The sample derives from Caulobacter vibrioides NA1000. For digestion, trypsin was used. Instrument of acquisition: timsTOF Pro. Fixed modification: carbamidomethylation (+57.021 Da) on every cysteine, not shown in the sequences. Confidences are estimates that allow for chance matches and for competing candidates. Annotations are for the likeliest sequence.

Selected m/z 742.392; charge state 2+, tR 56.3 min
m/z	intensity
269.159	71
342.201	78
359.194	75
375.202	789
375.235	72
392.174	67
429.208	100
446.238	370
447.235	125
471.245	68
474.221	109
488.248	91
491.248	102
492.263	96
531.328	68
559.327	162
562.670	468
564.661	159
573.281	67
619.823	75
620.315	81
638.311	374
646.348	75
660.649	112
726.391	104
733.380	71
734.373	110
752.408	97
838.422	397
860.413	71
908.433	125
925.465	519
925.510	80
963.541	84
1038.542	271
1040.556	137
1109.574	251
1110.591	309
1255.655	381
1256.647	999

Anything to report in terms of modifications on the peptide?
Modifications to report: none.

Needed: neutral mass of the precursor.
(m/z − 1.00728) × 2 = 1482.769 Da.

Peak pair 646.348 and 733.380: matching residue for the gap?
Gap 87.032: serine (S), residue mass 87.032.

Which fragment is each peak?
| m/z | ion |
|---|---|
| 1256.647 | y11 |
| 375.202 | b3 |
| 925.465 | y8 |
| 838.422 | y7 |
| 638.311 | y5 |
| 446.238 | b4 |
| 1038.542 | y9 |
| 1109.574 | y10 |
| 559.327 | b5 |
| 908.433 | y8-NH3 |
| 734.373 | y6-NH3 |
| 474.221 | y4-NH3 |
| 491.248 | y4 |
| 429.208 | b4-NH3 |
| 620.315 | y5-H2O |
| 646.348 | b6 |
| 359.194 | internal-ALSS |
| 619.823 | y11-H2O 2+ |
| 733.380 | b7 |
| 531.328 | a5 |

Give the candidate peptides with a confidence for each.
NLFALSSLFTNKE (0.99)

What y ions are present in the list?
y4, y5, y7, y8, y9, y10 and y11.